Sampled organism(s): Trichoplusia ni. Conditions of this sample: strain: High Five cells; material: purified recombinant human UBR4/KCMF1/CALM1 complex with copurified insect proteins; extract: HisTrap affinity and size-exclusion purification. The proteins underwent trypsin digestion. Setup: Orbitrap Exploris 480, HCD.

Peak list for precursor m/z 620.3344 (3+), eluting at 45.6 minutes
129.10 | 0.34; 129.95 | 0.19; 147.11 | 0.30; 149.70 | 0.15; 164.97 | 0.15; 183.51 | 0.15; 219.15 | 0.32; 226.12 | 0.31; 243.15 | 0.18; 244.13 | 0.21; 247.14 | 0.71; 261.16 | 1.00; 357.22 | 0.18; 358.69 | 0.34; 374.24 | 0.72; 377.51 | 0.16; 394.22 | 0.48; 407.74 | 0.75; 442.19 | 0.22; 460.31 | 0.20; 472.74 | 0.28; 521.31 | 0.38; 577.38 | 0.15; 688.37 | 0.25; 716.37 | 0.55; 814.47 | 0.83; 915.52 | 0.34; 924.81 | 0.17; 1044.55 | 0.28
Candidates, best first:
1. KRSSEGAVETPQESILK (90%)
Modified residues: none
Molecular formula: C78H135N23O29
Theoretical neutral mass: 1857.9796 Da
Mass error: +0.9 ppm
Intensity explained: 45%
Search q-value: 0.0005
Protein: Bromodomain-containing protein 8 isoform X1 (LOC113509047, A0A7E5X4G7)
Order not fixed by the main ion series: K1-A7, P11-E13, S14-L16
Labelled peaks:
129.10 y1-H2O
147.11 y1
358.69 b7^2
407.74 y7^2
442.19 internal-PQES
460.31 y4
472.74 b9^2
688.37 a7
716.37 b7
814.47 y7
915.52 y8
1044.55 y9